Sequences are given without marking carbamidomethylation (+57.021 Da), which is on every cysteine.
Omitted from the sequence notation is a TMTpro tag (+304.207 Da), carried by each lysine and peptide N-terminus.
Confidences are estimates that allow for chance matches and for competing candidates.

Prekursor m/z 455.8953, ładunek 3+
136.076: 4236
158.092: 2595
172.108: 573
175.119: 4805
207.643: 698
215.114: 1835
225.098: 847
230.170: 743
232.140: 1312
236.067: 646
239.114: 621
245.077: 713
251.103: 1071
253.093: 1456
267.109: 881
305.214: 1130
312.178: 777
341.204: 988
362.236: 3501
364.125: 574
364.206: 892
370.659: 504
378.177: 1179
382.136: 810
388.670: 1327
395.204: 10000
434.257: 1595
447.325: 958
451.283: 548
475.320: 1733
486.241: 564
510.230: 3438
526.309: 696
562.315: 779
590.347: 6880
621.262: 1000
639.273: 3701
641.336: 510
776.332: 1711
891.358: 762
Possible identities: {"GLDHEDYGR": "99%"}
Modifications: only the fixed ones
Monoisotopic mass: 1364.6645 Da
Precursor mass error: -0.3 ppm
Share of listed intensity explained: 85%
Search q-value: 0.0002
Annotation:
136.076: 4236 (Y immonium)
158.092: 2595 (y1-NH3)
172.108: 573 (none)
175.119: 4805 (y1)
207.643: 698 (none)
215.114: 1835 (y2-NH3)
225.098: 847 (int DH-CO)
230.170: 743 (none)
232.140: 1312 (y2)
236.067: 646 (none)
239.114: 621 (int HE-CO)
245.077: 713 (int ED)
251.103: 1071 (none)
253.093: 1456 (int DH)
267.109: 881 (int HE)
305.214: 1130 (whole tag)
312.178: 777 (none)
341.204: 988 (none)
362.236: 3501 (b1)
364.125: 574 (int DHE-H2O)
364.206: 892 (b4 2+)
370.659: 504 (none)
378.177: 1179 (y3-NH3)
382.136: 810 (int DHE)
388.670: 1327 (y6 2+)
395.204: 10000 (y3)
434.257: 1595 (none)
447.325: 958 (a2)
451.283: 548 (none)
475.320: 1733 (b2)
486.241: 564 (b6 2+)
510.230: 3438 (y4)
526.309: 696 (none)
562.315: 779 (none)
590.347: 6880 (b3)
621.262: 1000 (y5-H2O)
639.273: 3701 (y5)
641.336: 510 (none)
776.332: 1711 (y6)
891.358: 762 (y7)

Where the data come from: The sample was prepared from Rattus norvegicus. The protease here was trypsin. Instrument: Orbitrap Fusion (fragmentation by HCD).